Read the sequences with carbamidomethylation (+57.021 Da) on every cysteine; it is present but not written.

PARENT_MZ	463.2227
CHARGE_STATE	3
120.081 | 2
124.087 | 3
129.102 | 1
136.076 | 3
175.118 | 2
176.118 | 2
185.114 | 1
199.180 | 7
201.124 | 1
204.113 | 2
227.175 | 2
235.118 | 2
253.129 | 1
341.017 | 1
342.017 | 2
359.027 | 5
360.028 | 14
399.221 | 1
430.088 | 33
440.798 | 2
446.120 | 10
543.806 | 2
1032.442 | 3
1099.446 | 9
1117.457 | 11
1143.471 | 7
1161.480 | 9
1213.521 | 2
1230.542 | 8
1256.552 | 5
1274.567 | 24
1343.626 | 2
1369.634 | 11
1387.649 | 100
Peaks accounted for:
120.08 imm. F
175.12 y1
199.18 a2
227.18 b2
1032.44 y8
1143.47 y9-18
1161.48 y9
1256.55 y10-18
1274.57 y10
1387.65 prec
Interpretation: LLETESFQLNR + a calcium ion in place of two protons (+37.947 Da) (site open)
How sure: 40%
Precursor neutral mass: 1386.646 Da

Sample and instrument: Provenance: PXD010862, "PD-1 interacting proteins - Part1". The sample was taken from Mus musculus. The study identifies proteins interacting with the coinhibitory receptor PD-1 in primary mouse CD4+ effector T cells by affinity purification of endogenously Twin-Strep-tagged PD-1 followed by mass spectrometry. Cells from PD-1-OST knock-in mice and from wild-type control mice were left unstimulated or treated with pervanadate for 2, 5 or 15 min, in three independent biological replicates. Protease used: trypsin. Data acquired on Orbitrap Fusion Lumos. Fragment m/z values are singly charged equivalents where a charge could be assigned, and as recorded otherwise.